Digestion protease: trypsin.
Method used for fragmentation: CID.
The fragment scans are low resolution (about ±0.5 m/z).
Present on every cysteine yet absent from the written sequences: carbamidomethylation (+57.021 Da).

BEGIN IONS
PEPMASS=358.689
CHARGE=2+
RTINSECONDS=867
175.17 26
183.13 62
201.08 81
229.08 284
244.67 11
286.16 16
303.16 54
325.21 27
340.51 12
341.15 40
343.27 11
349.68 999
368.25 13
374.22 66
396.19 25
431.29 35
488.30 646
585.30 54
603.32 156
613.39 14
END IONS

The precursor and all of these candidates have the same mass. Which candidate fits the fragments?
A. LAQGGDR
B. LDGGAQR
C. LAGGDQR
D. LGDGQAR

LDGGAQR (B). Match counts for b and y ions: 2 for A, 10 for B, 3 for C and 6 for D.

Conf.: 0.99
Identified fragments:
mz,ion
349.68,precursor-H2O++
488.30,y5
229.08,b2
603.32,y6
201.08,a2
374.22,y3
585.30,y6-H2O
303.16,y2
431.29,y4
325.21,b4-H2O
175.17,y1
396.19,b5-H2O
343.27,b4